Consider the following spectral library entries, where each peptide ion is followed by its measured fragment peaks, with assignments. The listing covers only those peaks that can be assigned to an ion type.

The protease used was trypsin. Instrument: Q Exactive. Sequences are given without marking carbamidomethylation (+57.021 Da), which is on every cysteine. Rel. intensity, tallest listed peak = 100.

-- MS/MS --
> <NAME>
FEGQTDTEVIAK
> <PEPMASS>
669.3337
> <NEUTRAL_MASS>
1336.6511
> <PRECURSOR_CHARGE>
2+
(186.089 18) internal-GQ
(201.124 5) y2-NH3
(218.151 23) y2
(249.124 100) a2
(277.118 46) b2
(331.235 21) y3
(334.140 6) b3
(430.304 13) y4
(660.393 14) y6
(775.424 14) y7
(876.463 32) y8
(1044.525 5) y10-NH3
(1061.549 45) y10
Est. probability: 0.99

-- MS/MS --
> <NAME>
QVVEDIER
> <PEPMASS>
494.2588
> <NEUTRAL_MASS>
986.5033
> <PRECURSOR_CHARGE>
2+
(158.093 4) y1-NH3
(171.150 22) internal-VV-CO
(175.119 43) y1
(199.144 5) internal-VV
(200.140 38) a2
(201.124 20) internal-VE-CO
(210.124 29) b2-H2O
(211.108 4) b2-NH3
(228.135 14) b2
(229.118 11) internal-VE
(287.135 10) y2-NH3
(304.161 12) y2
(344.146 10) internal-VED
(417.247 44) y3
(485.255 22) precursor-H2O++
(532.274 43) y4
(553.260 4) b5-H2O
(643.304 12) y5-H2O
(661.315 79) y5
(760.384 100) y6
(859.459 10) y7
Est. probability: 0.99